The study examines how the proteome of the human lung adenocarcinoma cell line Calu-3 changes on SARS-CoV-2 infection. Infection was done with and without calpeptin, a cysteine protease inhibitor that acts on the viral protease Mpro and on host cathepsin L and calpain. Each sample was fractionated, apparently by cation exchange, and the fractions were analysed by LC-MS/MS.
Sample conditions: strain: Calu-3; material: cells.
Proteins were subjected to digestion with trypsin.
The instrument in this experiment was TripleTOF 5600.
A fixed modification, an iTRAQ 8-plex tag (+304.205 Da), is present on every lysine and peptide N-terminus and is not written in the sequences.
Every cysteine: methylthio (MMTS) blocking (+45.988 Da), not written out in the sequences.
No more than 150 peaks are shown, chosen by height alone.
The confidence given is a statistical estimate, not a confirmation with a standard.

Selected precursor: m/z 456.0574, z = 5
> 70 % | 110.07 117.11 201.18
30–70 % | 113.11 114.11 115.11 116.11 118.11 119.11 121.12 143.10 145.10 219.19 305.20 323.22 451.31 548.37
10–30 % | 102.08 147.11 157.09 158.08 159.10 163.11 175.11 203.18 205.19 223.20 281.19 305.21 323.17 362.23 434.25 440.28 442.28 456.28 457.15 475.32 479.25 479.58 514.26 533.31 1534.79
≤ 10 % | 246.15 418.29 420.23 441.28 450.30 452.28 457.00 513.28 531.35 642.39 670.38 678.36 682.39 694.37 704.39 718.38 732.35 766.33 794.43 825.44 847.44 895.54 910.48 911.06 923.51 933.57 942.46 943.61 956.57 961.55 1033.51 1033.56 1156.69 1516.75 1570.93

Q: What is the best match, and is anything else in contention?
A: EVHHDIREDVPPPK
Certainty: high

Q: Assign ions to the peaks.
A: 451.31 [y(1)], 548.37 [y(2)], 323.22 [y(3)^2+], 956.57 [y(6)], 452.28 [y(9)^3+], 434.25 [b(1)], 533.31 [b(2)], 670.38 [b(3)], 479.25 [b(9)^3+], 1534.79 [b(10)], 531.35 [y(2)-NH3], 1516.75 [b(10)-H2O], 642.39 [a(3)], 514.26 [DIRE internal], 110.07 [imm H], 305.21 [whole tag], 113.11 [reporter], 114.11 [reporter], 115.11 [reporter], 116.11 [reporter], 117.11 [reporter], 118.11 [reporter], 119.11 [reporter], 121.12 [reporter], 479.58 [b(9)^3+ iso1]

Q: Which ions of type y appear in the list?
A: y1, y2, y3, y6 and y9.

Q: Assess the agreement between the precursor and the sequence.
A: The calculated value is m/z 456.0580, and the resulting error is -1.2 ppm.